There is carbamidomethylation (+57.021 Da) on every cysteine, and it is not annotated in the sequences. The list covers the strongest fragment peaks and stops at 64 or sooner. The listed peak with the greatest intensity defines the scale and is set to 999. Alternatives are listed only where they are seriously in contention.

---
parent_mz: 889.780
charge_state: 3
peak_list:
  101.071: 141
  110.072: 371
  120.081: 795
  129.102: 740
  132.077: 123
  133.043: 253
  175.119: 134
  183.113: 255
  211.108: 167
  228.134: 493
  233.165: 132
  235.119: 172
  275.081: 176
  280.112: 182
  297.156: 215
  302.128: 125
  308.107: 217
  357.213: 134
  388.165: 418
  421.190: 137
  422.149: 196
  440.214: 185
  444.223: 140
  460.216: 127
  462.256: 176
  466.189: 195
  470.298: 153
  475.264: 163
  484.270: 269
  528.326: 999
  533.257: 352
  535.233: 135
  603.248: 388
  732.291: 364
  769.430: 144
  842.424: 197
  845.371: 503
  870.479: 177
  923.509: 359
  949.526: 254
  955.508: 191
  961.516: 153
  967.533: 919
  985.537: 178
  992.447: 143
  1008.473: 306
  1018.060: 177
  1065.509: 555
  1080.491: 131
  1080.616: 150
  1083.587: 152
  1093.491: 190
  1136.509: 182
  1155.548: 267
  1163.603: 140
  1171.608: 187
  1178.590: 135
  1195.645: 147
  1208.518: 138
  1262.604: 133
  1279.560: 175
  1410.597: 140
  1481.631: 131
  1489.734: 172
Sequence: unidentified

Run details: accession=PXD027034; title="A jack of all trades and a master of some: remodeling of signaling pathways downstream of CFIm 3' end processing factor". Species sampled: Homo sapiens. Experimental condition: material: cultured cells (cell line). MS instrument: Q Exactive HF.